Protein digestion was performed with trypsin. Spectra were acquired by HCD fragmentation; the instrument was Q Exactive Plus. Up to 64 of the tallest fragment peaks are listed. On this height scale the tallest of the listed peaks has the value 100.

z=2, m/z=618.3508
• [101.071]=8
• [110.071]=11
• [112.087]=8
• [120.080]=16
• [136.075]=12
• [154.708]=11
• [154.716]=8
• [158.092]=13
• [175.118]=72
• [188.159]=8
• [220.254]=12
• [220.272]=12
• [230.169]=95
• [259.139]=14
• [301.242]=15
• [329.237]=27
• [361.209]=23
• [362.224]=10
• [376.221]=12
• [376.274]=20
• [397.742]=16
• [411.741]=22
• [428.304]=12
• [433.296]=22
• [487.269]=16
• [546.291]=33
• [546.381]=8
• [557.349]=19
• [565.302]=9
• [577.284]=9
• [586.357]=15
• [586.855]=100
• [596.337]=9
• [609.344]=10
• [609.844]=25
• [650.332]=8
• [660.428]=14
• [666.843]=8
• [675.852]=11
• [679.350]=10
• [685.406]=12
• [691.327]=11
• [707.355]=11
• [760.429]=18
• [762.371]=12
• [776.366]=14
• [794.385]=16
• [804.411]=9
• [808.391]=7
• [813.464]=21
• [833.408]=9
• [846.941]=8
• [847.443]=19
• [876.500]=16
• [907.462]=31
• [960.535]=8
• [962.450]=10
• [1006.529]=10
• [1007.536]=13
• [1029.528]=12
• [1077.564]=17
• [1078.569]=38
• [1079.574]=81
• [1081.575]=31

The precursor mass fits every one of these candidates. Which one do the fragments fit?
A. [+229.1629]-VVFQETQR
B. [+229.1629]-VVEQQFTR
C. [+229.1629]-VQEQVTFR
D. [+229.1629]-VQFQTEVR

(B)
A count of matched b and y ions gives 5 for A, 10 for B, 4 for C and 3 for D.

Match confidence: almost certain
Peak assignments: 175.118 (y1 +R) | 679.350 (y5) | 808.391 (y6 +E) | 907.462 (y7 +V) | 329.237 (b1 +[+229.1629]-V) | 428.304 (b2 +V) | 557.349 (b3 +E) | 685.406 (b4 +Q) | 813.464 (b5 +Q) | 960.535 (b6 +F) | 158.092 (y1-NH3) | 259.139 (y2-NH3) | 301.242 (a1) | 609.344 (precursor-H2O++) | 101.071 (immonium Q) | 112.087 (immonium R-NH3) | 120.080 (immonium F) | 230.169 (tag ion)